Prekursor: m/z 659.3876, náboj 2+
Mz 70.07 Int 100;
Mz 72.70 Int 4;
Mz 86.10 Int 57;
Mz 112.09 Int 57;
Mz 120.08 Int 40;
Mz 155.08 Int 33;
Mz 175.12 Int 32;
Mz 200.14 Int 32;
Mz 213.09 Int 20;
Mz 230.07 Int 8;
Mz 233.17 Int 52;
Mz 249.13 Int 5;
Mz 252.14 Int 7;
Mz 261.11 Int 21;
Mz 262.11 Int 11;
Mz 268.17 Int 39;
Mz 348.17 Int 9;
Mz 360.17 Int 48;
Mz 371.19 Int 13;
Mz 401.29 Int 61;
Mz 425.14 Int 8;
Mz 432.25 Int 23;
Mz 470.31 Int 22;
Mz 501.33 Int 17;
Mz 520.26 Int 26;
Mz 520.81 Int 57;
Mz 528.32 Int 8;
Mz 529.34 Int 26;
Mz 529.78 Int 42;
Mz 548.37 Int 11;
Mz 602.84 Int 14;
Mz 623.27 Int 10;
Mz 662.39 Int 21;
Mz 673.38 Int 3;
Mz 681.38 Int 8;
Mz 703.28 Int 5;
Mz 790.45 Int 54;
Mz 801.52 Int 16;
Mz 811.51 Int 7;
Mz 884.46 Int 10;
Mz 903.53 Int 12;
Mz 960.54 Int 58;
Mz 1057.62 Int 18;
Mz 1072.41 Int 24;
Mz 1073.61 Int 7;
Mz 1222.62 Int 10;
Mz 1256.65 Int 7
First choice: IFPGLQNFLIR, 99%
Mods: none
Elemental formula: C64H100N16O14
Theoretical neutral mass: 1316.7605 Da
Explained intensity: 54%
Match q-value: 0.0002
Protein: Cytochrome b-c1 complex subunit 8 (LOC113218834, A0A7M7MKL6)
Neutral mass: 1316.761 Da
Peptide ends: one end was not made by the enzyme
Ion assignments: imm. P = 70.07 | imm. L/I = 86.10 | imm. F = 120.08 | int. PG = 155.08 | y1 = 175.12 | a2 = 233.17 | y3 = 401.29 | y9-NH3^2+ = 520.81 | b5 = 528.32 | y4 = 548.37 | y10^2+ = 602.84 | y5 = 662.39 | y6 = 790.45 | y7 = 903.53 | y8 = 960.54 | y9 = 1057.62

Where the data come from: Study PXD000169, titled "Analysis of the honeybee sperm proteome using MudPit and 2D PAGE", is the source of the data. Organism of origin: Apis mellifera. Conditions of this sample: material: sperm; time: adult male, 2-3 weeks after emergence; method: MudPIT, strong cation exchange then C18, Agilent QTOF. Enzyme: trypsin.